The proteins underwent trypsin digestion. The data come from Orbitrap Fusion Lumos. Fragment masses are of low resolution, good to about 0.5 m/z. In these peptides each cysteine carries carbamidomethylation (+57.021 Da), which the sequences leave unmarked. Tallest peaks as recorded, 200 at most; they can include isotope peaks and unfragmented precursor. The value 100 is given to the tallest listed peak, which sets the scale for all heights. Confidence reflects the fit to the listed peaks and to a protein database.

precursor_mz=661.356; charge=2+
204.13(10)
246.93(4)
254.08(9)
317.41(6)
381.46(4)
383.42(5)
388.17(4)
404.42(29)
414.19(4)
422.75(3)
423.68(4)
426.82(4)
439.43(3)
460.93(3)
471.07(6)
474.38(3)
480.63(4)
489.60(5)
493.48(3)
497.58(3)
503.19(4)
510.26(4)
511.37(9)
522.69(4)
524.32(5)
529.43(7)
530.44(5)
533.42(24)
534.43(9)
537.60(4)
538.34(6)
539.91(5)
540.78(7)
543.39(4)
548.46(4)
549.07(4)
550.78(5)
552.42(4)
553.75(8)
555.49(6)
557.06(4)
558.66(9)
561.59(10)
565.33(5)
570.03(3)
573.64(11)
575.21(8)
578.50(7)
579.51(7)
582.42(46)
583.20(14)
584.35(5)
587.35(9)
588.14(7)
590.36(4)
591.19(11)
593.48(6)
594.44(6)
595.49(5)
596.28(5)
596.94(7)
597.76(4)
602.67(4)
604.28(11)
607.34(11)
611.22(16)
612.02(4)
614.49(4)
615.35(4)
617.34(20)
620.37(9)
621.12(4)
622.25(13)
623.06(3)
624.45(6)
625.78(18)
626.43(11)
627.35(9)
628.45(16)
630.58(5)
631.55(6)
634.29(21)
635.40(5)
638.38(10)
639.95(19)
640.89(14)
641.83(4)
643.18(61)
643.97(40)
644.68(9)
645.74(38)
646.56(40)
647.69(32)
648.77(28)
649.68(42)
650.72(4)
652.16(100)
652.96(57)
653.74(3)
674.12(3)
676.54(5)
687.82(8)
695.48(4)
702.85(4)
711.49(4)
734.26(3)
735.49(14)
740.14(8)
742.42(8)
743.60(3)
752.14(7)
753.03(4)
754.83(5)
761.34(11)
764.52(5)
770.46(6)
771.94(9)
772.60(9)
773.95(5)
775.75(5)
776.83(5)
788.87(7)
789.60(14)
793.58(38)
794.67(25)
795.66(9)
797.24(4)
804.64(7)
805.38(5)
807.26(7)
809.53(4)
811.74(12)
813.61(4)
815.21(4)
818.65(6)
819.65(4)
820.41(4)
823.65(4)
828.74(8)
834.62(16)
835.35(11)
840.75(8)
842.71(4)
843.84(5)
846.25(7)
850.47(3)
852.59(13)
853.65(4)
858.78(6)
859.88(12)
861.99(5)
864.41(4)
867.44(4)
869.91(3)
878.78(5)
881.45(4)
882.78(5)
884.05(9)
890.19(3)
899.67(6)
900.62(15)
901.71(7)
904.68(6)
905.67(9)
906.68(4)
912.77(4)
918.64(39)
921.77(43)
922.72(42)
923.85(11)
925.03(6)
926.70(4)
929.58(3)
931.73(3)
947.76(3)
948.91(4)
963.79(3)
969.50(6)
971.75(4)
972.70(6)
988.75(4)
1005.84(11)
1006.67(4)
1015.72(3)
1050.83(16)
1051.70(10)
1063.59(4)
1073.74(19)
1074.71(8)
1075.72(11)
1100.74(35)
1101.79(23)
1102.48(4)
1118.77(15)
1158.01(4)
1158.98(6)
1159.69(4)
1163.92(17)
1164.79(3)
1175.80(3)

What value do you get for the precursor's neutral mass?
With 1.00728 as the proton mass, (m/z − 1.00728) × 2 = 1320.697 Da.

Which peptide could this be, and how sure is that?
ASLEQFLESIGK
Estimated probability: 99%

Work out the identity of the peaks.
precursor-H2O²⁺ 652.16
y10²⁺ 582.42
y8 921.77
y6 646.56
b8 918.64
y7 793.58
b10-H2O 1100.74
y4 404.42
y7 isotope 794.67
y5 533.42
b10-H2O isotope 1101.79
y10 1163.92
y9 1050.83
b10 1118.77
b8-H2O 900.62
b7 789.60
y9 isotope 1051.70
b5-H2O 511.37
b7-NH3 772.60
y5 isotope 534.43
b8-H2O isotope 901.71
b5 529.43
y8-NH3 904.68
y3 317.41
b4-H2O 383.42
b6 676.54
y10 isotope 1164.79
b11 1175.80

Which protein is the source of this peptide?
Uncharacterized protein (SELMODRAFT_426269, D8SVW3), residues 125 to 136 (other genes whose proteins hold it: 1).

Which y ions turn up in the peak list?
y3, y4, y5, y6, y7, y8, y9 and y10.